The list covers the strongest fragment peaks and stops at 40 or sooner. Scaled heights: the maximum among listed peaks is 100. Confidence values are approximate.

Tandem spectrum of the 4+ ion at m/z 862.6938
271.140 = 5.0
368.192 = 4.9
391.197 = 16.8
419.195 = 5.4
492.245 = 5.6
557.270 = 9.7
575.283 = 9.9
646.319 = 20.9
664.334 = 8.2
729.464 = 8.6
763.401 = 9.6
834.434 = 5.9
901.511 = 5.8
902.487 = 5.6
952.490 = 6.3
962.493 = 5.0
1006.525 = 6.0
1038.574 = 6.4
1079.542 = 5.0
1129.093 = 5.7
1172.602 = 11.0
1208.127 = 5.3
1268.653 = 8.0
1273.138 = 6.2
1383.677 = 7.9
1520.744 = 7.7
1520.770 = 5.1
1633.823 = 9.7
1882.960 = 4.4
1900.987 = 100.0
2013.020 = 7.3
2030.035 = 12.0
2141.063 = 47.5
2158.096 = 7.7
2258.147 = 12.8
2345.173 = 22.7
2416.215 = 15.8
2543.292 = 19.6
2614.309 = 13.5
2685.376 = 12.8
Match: (cam)-AVYTTAVAAGAASVQEPGLLHDETHGDVATAVIR
P(correct): 0.75
Measured neutral mass: 3446.746 Da
Identified fragments:
| m/z | ion |
|---|---|
| 271.14 | AAGA internal |
| 391.20 | b3 |
| 492.25 | b4 |
| 575.28 | b5-H2O |
| 646.32 | b6-H2O |
| 664.33 | b6 |
| 729.46 | y7 |
| 763.40 | b7 |
| 834.43 | b8 |
| 901.51 | y9 |
| 902.49 | y17²⁺ |
| 952.49 | y29³⁺ |
| 962.49 | b10 |
| 1006.53 | y19-H2O²⁺ |
| 1038.57 | y10 |
| 1079.54 | y20²⁺ |
| 1129.09 | y21²⁺ |
| 1172.60 | y22²⁺ |
| 1208.13 | y23²⁺ |
| 1268.65 | y12 |
| 1383.68 | y13 |
| 1520.74 | y14 |
| 1520.77 | y31-NH3²⁺ |
| 1633.82 | y15 |
| 1882.96 | y18-H2O |
| 1900.99 | y18 |
| 2013.02 | y19-NH3 |
| 2030.04 | y19 |
| 2141.06 | y20-NH3 |
| 2158.10 | y20 |
| 2543.29 | y25 |
| 2614.31 | y26 |
| 2685.38 | y27 |

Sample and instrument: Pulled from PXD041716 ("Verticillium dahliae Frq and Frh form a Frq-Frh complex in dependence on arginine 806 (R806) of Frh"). Sample source (organism): Verticillium dahliae JR2. Recorded for this sample: strain: JR2; material: mycelium; medium: simulated xylem medium; time: 2 days; extract: GFP pull-down eluate. Digestion enzyme: trypsin. For these measurements the instrument was Q Exactive HF. Where isotope peaks gave a fragment's charge, it was converted to its singly charged m/z.